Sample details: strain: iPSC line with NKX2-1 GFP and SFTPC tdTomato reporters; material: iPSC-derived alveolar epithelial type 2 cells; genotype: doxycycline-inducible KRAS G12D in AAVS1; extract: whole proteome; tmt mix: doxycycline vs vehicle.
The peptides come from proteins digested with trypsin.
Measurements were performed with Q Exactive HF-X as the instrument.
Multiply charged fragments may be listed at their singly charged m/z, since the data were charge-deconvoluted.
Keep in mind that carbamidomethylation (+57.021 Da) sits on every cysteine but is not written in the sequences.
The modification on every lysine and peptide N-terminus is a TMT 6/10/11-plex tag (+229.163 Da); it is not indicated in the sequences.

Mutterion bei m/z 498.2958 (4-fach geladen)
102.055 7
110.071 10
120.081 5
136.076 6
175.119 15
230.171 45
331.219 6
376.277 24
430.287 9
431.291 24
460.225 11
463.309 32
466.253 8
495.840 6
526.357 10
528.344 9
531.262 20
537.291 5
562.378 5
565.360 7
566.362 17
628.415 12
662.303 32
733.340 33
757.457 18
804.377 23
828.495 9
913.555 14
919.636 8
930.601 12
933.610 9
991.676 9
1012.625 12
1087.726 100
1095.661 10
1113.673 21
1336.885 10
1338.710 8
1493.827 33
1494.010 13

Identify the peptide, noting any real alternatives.
1) DDAMAAVPAKVSK - 0.99

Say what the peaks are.
m/z 230.171: intact tag
m/z 376.277: y1
m/z 460.225: b2
m/z 463.309: y2
m/z 495.840: y5²⁺
m/z 526.357: internal-PAK
m/z 531.262: b3
m/z 562.378: y3
m/z 662.303: b4
m/z 733.340: b5
m/z 757.457: y11-NH3²⁺
m/z 804.377: b6
m/z 919.636: y4
m/z 1087.726: y6

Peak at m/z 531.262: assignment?
The peak at m/z 531.262 is b3: the first 3 residues (DDA), charge 1+.